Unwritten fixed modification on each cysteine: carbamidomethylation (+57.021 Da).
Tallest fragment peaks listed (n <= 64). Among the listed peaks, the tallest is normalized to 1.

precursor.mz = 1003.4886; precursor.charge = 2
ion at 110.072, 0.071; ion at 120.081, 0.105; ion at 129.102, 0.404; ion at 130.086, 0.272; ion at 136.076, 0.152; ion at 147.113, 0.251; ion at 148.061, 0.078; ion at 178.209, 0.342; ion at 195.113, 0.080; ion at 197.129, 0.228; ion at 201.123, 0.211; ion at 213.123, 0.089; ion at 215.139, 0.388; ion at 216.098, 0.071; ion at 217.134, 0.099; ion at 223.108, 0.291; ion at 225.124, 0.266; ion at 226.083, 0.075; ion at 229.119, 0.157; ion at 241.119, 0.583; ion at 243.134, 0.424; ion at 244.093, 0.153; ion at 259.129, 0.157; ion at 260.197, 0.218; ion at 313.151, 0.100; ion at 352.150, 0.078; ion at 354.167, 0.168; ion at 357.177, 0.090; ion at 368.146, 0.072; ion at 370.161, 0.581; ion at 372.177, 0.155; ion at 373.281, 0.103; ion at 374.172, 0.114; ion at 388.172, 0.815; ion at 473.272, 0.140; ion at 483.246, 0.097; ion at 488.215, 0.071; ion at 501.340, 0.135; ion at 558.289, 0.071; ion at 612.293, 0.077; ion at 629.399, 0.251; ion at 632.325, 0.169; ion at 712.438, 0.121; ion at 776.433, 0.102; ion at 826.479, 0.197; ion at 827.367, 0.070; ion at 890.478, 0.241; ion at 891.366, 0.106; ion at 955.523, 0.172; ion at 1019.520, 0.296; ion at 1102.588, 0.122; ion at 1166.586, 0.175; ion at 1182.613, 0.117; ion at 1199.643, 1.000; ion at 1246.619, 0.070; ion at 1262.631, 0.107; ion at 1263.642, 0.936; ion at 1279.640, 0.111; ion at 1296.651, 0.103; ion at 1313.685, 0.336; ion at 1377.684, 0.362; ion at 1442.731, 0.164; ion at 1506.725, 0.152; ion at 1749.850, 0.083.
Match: not identified
Measured neutral mass: 2004.963 Da

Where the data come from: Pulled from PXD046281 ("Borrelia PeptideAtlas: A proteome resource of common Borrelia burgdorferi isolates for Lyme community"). Species of origin: Borreliella burgdorferi. Sample details: run type: fraction series; strain: B31-5A4; extract: total proteome, high pH reversed-phase fractionation; fraction: fraction 3.